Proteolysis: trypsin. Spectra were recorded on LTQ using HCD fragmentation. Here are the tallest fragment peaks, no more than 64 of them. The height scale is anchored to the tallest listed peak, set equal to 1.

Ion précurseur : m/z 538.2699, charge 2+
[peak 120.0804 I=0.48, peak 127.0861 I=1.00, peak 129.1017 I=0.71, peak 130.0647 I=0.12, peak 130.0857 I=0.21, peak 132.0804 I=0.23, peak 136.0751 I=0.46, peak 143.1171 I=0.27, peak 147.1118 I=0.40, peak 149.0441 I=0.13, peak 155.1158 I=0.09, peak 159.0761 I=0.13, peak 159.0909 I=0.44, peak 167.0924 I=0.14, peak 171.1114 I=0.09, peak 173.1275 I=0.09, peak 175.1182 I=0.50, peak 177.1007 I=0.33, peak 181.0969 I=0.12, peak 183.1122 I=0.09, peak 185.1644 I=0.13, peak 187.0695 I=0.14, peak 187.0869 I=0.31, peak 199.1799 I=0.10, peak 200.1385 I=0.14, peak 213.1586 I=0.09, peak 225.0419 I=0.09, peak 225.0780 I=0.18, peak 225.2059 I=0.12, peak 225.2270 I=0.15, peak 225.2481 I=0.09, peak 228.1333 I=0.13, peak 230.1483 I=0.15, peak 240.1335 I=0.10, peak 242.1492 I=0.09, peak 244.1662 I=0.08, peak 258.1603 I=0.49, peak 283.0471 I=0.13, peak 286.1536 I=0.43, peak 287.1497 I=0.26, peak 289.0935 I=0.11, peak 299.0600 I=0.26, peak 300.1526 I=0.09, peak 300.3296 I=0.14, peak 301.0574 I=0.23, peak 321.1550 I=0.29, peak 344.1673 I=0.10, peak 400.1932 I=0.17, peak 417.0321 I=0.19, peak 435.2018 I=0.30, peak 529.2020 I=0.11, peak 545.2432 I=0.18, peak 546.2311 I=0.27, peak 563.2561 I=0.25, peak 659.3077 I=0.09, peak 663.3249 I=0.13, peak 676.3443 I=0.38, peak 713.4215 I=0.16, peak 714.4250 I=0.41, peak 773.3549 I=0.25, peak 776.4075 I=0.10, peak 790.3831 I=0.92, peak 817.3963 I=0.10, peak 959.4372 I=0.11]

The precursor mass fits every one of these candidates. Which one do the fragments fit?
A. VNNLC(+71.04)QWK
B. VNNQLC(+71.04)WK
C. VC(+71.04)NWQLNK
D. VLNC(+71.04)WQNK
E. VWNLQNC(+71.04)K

Result: E, VWNLQNC(+71.04)K.

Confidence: 90%
Fragment annotation: y1-H2O (129.1017); y1-NH3 (130.0857); y1 (147.1118); W immonium (159.0909); a2 (258.1603); b2 (286.1536); y2 (321.1550); b3 (400.1932); y3 (435.2018); y4-H2O (545.2432); y4-NH3 (546.2311); y4 (563.2561); y5-NH3 (659.3077); y5 (676.3443); y6-NH3 (773.3549); y6 (790.3831); y7-NH3 (959.4372)